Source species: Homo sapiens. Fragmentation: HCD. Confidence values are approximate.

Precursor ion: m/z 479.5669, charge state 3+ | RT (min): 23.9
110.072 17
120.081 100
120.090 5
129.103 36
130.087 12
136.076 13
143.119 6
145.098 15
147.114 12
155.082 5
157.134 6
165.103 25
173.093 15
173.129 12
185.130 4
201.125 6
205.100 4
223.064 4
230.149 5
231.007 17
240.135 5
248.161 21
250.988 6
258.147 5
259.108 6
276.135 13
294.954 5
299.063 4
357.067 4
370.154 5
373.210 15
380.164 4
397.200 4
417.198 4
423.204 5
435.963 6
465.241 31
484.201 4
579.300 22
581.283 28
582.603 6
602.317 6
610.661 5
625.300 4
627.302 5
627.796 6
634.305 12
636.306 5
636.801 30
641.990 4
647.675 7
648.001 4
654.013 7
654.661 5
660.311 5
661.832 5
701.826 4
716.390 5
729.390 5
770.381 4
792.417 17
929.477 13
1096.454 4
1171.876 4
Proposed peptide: FQTMHNVTTETK, probability 99%
PTMs: none
Elemental formula: C61H97N17O21S
Precursor error: +1.6 ppm
Matched intensity: 58%
Protein: Lactosylceramide alpha-2,3-sialyltransferase (ST3GAL5, Q9UNP4)
Location: 385-396
Residues the ladder does not order: F1-Q2, T3-M4, T8-E10
Interpreted peaks:
F immonium 120.08
y(1)-H2O 129.10
y(8)²⁺ 465.24
y(11)-NH3²⁺ 636.80
y(10)²⁺ 581.28
y(5) 579.30
y(2) 248.16
H immonium 110.07
y(7) 792.42
b(2) 276.14
y(8) 929.48
internal-VT-CO 173.13
y(1) 147.11
y(1)-NH3 130.09
b(2)-NH3 259.11
internal-VT 201.13
internal-TMH 370.15
y(11)-H2O²⁺ 636.31
y(2)-H2O 230.15
b(6)²⁺ 380.16
internal-TMHN 484.20